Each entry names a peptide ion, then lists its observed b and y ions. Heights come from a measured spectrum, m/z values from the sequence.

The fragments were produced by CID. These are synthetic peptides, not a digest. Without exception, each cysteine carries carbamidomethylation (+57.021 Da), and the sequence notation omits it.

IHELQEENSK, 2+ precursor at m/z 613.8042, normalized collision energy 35
  976.458 = 9999 <y8>
  557.262 = 7870 <y9(2+)>
  251.150 = 3645 <b2>
  847.416 = 3366 <y7>
  380.193 = 2417 <b3>
  734.332 = 1295 <y6>
  234.145 = 1174 <y2>
  606.273 = 1013 <y5>
  493.277 = 808 <b4>
  879.421 = 715 <b7>
  750.378 = 673 <b6>
  477.230 = 590 <y4>
  348.188 = 498 <y3>
  993.464 = 439 <b8>
  621.336 = 343 <b5>
  1080.496 = 331 <b9>
  540.751 = 87 <b9(2+)>
  1113.517 = 83 <y9>
  424.211 = 25 <y7(2+)>
  440.214 = 22 <b7(2+)>
  488.733 = 17 <y8(2+)>
  303.640 = 5 <y5(2+)>
  497.235 = 4 <b8(2+)>

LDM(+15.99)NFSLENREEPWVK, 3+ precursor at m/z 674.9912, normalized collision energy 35
  693.854 = 9999 <y11(2+)>
  824.410 = 7602 <y13(2+)>
  955.441 = 6728 <y15(2+)>
  767.388 = 4926 <y12(2+)>
  529.275 = 4099 <y8(2+)>
  529.313 = 4099 <y4>
  637.265 = 3481 <b5>
  593.796 = 3108 <y9(2+)>
  650.338 = 2678 <y10(2+)>
  889.396 = 1105 <b14(2+)>
  747.830 = 798 <b12(2+)>
  658.356 = 743 <y5>
  376.154 = 438 <b3>
  490.197 = 421 <b4>
  472.253 = 413 <y7(2+)>
  229.118 = 368 <b2>
  787.398 = 352 <y6>
  938.930 = 307 <b15(2+)>
  618.788 = 298 <b10(2+)>
  796.357 = 281 <b13(2+)>
  966.424 = 262 <b8>
  724.297 = 211 <b6>
  837.381 = 175 <b7>
  683.309 = 131 <b11(2+)>
  432.261 = 119 <y3>
  246.181 = 115 <y2>
  1057.542 = 86 <y8>
  943.500 = 78 <y7>
  1494.653 = 64 <b12>
  394.203 = 26 <y6(2+)>
  1186.585 = 18 <y9>
  1080.467 = 15 <b9>
  1386.701 = 15 <y11>
  265.160 = 7 <y4(2+)>

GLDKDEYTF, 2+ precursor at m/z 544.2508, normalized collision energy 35
  922.415 = 9999 <b8>
  461.711 = 4536 <b8(2+)>
  821.368 = 4135 <b7>
  166.086 = 3127 <y1>
  267.134 = 2946 <y2>
  917.389 = 2483 <y7>
  515.740 = 1514 <y8(2+)>
  658.304 = 1452 <b6>
  430.197 = 1341 <y3>
  529.262 = 684 <b5>
  802.362 = 544 <y6>
  414.235 = 474 <b4>
  171.113 = 412 <b2>
  286.140 = 299 <b3>
  265.134 = 292 <b5(2+)>
  674.267 = 288 <y5>
  459.198 = 69 <y7(2+)>
  411.187 = 36 <b7(2+)>

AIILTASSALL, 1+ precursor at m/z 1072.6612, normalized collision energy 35
  941.567 = 9999 <b10>
  828.483 = 5253 <b9>
  757.445 = 1428 <b8>
  670.413 = 996 <b7>
  775.456 = 866 <y8>
  662.372 = 790 <y7>
  561.324 = 677 <y6>
  583.381 = 604 <b6>
  888.540 = 431 <y9>
  512.344 = 211 <b5>
  411.297 = 109 <b4>
  490.287 = 60 <y5>
  1001.624 = 32 <y10>
  403.255 = 20 <y4>
  298.213 = 5 <b3>

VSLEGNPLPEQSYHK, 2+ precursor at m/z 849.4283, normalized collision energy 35
  1098.558 = 9999 <y9>
  888.421 = 9970 <y7>
  810.436 = 3432 <b8>
  1269.622 = 2431 <y11>
  776.376 = 1267 <b14(2+)>
  799.894 = 1146 <y14(2+)>
  756.378 = 874 <y13(2+)>
  662.326 = 860 <y5>
  600.299 = 776 <b6>
  699.836 = 767 <y12(2+)>
  534.267 = 717 <y4>
  1212.601 = 716 <y10>
  1001.505 = 715 <y8>
  791.368 = 501 <y6>
  1164.589 = 428 <b11>
  635.315 = 414 <y11(2+)>
  429.234 = 397 <b4>
  1036.531 = 353 <b10>
  1414.685 = 319 <b13>
  1398.665 = 313 <y12>
  549.783 = 261 <y9(2+)>
  697.352 = 247 <b7>
  1551.744 = 229 <b14>
  501.256 = 201 <y8(2+)>
  486.256 = 190 <b5>
  1251.622 = 187 <b12>
  284.172 = 180 <y2>
  447.235 = 161 <y3>
  907.488 = 111 <b9>
  444.714 = 82 <y7(2+)>
  300.192 = 80 <b3>
  1511.749 = 29 <y13>
  1598.781 = 8 <y14>

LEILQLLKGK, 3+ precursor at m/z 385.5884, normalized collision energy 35
  456.816 = 9999 <y8(2+)>
  521.337 = 2297 <y9(2+)>
  243.134 = 1723 <b2>
  400.274 = 929 <y7(2+)>
  558.397 = 199 <y5>
  686.456 = 196 <y6>
  343.732 = 160 <y6(2+)>
  356.218 = 154 <b3>
  445.313 = 154 <y4>
  597.361 = 68 <b5>
  332.229 = 65 <y3>
  204.134 = 63 <y2>
  469.302 = 61 <b4>
  279.702 = 54 <y5(2+)>
  710.445 = 46 <b6>
  799.540 = 24 <y7>
  223.160 = 20 <y4(2+)>
  823.529 = 8 <b7>
  166.618 = 7 <y3(2+)>
  147.113 = 6 <y1>
  476.315 = 3 <b8(2+)>
  504.826 = 3 <b9(2+)>

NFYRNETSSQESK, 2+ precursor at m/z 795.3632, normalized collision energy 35
  1356.582 = 9999 <b11>
  665.310 = 4965 <y6>
  824.369 = 4956 <b6>
  766.358 = 4174 <y7>
  1227.539 = 3889 <b10>
  925.416 = 3776 <b7>
  1012.448 = 3300 <b8>
  578.278 = 2671 <y5>
  1099.480 = 2333 <b9>
  1443.614 = 2329 <b12>
  1009.443 = 2047 <y9>
  581.283 = 1927 <b4>
  234.145 = 1747 <y2>
  695.326 = 1340 <b5>
  1328.608 = 1311 <y11>
  738.342 = 1272 <y12(2+)>
  1165.544 = 790 <y10>
  895.400 = 756 <y8>
  678.794 = 752 <b11(2+)>
  363.187 = 677 <y3>
  425.182 = 612 <b3>
  491.246 = 525 <y4>
  722.310 = 363 <b12(2+)>
  262.119 = 356 <b2>
  583.276 = 356 <y10(2+)>
  614.273 = 185 <b10(2+)>
  506.728 = 144 <b8(2+)>
  550.244 = 118 <b9(2+)>
  412.688 = 88 <b6(2+)>
  463.212 = 79 <b7(2+)>
  1475.676 = 57 <y12>
  333.159 = 25 <y6(2+)>
  448.204 = 18 <y8(2+)>

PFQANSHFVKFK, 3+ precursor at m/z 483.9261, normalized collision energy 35
  603.325 = 9999 <y10(2+)>
  676.859 = 9350 <y11(2+)>
  668.413 = 5000 <y5>
  539.296 = 2822 <y9(2+)>
  245.128 = 2817 <b2>
  391.683 = 2326 <b7(2+)>
  465.217 = 1831 <b8(2+)>
  652.333 = 1811 <b11(2+)>
  521.345 = 1705 <y4>
  373.187 = 1429 <b3>
  578.799 = 1167 <b10(2+)>
  294.181 = 1036 <y2>
  503.777 = 867 <y8(2+)>
  1028.495 = 616 <b9>
  422.276 = 546 <y3>
  514.751 = 444 <b9(2+)>
  782.358 = 400 <b7>
  444.224 = 362 <b4>
  403.240 = 312 <y6(2+)>
  1077.584 = 256 <y9>
  645.299 = 254 <b6>
  558.267 = 197 <b5>
  805.472 = 158 <y6>
  147.113 = 153 <y1>
  929.426 = 134 <b8>
  892.504 = 112 <y7>
  1006.547 = 109 <y8>
  261.176 = 34 <y4(2+)>

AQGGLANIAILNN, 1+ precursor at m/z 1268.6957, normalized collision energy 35
  909.515 = 9999 <b10>
  1022.599 = 8725 <b11>
  1136.642 = 6054 <b12>
  725.394 = 3298 <b8>
  796.431 = 2600 <b9>
  1069.600 = 1549 <y11>
  771.436 = 853 <y7>
  842.473 = 432 <y8>
  657.393 = 317 <y6>
  612.310 = 293 <b7>
  1012.579 = 264 <y10>
  498.267 = 224 <b6>
  544.309 = 149 <y5>
  955.557 = 62 <y9>
  427.230 = 54 <b5>
  473.272 = 49 <y4>
  1197.659 = 25 <y12>

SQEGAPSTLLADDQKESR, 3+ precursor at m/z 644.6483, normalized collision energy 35
  858.924 = 9999 <y16(2+)>
  794.402 = 4497 <y15(2+)>
  730.373 = 3784 <y13(2+)>
  216.098 = 830 <b2>
  765.892 = 623 <y14(2+)>
  345.140 = 588 <b3>
  473.199 = 393 <b5>
  835.897 = 191 <b16(2+)>
  262.151 = 165 <y2>
  324.177 = 101 <y5(2+)>
  877.401 = 87 <y7>
  381.691 = 82 <y6(2+)>
  587.807 = 77 <y10(2+)>
  439.204 = 69 <y7(2+)>
  402.162 = 65 <b4>
  570.252 = 63 <b6>
  638.331 = 61 <y11(2+)>
  758.332 = 54 <b8>
  681.847 = 47 <y12(2+)>
  531.265 = 46 <y9(2+)>
  948.438 = 39 <y8>
  519.289 = 38 <y4>
  762.374 = 38 <y6>
  1061.522 = 33 <y9>
  474.723 = 27 <y8(2+)>
  391.194 = 27 <y3>
  771.376 = 26 <b15(2+)>
  260.148 = 20 <y4(2+)>
  984.500 = 17 <b10>
  196.100 = 8 <y3(2+)>
  1055.537 = 6 <b11>
  1275.654 = 3 <y11>

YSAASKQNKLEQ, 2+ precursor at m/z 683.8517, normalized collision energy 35
  610.817 = 9999 <b11(2+)>
  602.320 = 3491 <y11(2+)>
  974.527 = 2990 <y8>
  558.804 = 2593 <y10(2+)>
  1091.584 = 2551 <b10>
  978.500 = 2047 <b9>
  1220.627 = 1643 <b11>
  523.285 = 1326 <y9(2+)>
  887.495 = 1326 <y7>
  546.296 = 1138 <b10(2+)>
  631.341 = 1113 <y5>
  1045.564 = 1064 <y9>
  759.400 = 975 <y6>
  608.304 = 728 <b6>
  850.405 = 728 <b8>
  393.177 = 612 <b4>
  517.298 = 552 <y4>
  736.362 = 499 <b7>
  276.119 = 445 <y2>
  251.103 = 413 <b2>
  1116.601 = 370 <y10>
  389.203 = 327 <y3>
  489.754 = 309 <b9(2+)>
  322.140 = 307 <b3>
  480.209 = 277 <b5>
  487.767 = 254 <y8(2+)>
  1203.633 = 238 <y11>
  444.251 = 208 <y7(2+)>

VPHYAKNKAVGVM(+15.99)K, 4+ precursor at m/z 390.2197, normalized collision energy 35
  486.934 = 9999 <y13(3+)>
  454.583 = 1883 <y12(3+)>
  374.723 = 731 <y7(2+)>
  612.842 = 460 <y11(2+)>
  450.238 = 257 <y4>
  370.214 = 184 <b10(3+)>
  505.283 = 173 <b9(2+)>
  549.307 = 120 <y5>
  408.897 = 110 <y11(3+)>
  197.112 = 108 <y3(2+)>
  197.128 = 108 <b2>
  620.344 = 103 <y6>
  337.191 = 98 <b9(3+)>
  471.255 = 92 <b13(3+)>
  531.310 = 74 <y10(2+)>
  469.764 = 71 <b8(2+)>
  431.744 = 57 <y8(2+)>
  681.372 = 57 <y12(2+)>
  275.157 = 37 <y5(2+)>
  310.675 = 35 <y6(2+)>
  497.251 = 31 <b4>
  632.862 = 29 <b12(2+)>
  495.792 = 29 <y9(2+)>
  334.187 = 28 <b3>
  313.512 = 27 <b8(3+)>
  422.244 = 25 <b12(3+)>
  583.327 = 23 <b11(2+)>
  354.543 = 22 <y10(3+)>
  294.148 = 21 <y2>
  270.813 = 20 <b7(3+)>
  147.113 = 19 <y1>
  284.648 = 18 <b5(2+)>
  225.623 = 15 <y4(2+)>
  405.716 = 14 <b7(2+)>
  554.817 = 12 <b10(2+)>
  348.695 = 12 <b6(2+)>
  568.288 = 8 <b5>
  249.129 = 7 <b4(2+)>
  748.439 = 4 <y7>
  167.597 = 4 <b3(2+)>
  393.217 = 3 <y3>
  696.383 = 3 <b6>
  862.482 = 3 <y8>
  288.165 = 2 <y8(3+)>
  232.799 = 2 <b6(3+)>
  810.426 = 1 <b7>
  250.151 = 1 <y7(3+)>